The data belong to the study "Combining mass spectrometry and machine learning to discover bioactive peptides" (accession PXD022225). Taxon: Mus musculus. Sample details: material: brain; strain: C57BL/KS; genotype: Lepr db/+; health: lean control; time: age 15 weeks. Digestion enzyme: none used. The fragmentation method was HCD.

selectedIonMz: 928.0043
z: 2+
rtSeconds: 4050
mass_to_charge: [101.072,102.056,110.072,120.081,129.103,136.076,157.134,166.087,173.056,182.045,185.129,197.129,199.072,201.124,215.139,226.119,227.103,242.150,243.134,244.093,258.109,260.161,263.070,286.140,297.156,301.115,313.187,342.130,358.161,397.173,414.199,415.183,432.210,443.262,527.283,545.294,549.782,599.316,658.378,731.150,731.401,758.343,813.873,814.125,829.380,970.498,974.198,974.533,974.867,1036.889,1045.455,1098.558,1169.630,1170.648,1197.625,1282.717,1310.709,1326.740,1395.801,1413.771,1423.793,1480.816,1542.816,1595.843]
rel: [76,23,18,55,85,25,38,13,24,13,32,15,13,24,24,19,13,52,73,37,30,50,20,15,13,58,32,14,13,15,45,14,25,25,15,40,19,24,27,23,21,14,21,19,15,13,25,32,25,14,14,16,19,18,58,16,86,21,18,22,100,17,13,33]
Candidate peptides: {"AIQESGVERQVLLGDQI": 0.99}
PTMs: none
Elemental formula: C79H135N23O28
Matched intensity: 66%
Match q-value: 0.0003
From protein: Proteasome subunit beta type-6 (Psmb6, Q60692)
Stretches of unproven order: A1-I2, G6-V7, E8-R9, Q16-I17
Peak annotations:
101.07 imm Q
102.06 imm E
157.13 a2
173.06 int GD
185.13 b2
242.15 y2-H2O
243.13 y2-NH3
244.09 int DQ
258.11 int QE
260.16 y2
286.14 int GVE
301.12 int GDQ
313.19 b3
358.16 y3-NH3
414.20 y4-H2O
415.18 y4-NH3
432.21 y4
527.28 y5-H2O
545.29 y5
549.78 b10++
599.32 b11++
658.38 y6
970.50 b9
1098.56 b10
1169.63 a11
1170.65 y10
1197.63 b11
1282.72 a12
1310.71 b12
1326.74 y12
1395.80 a13
1413.77 y13
1423.79 b13
1480.82 b14
1542.82 y14
1595.84 b15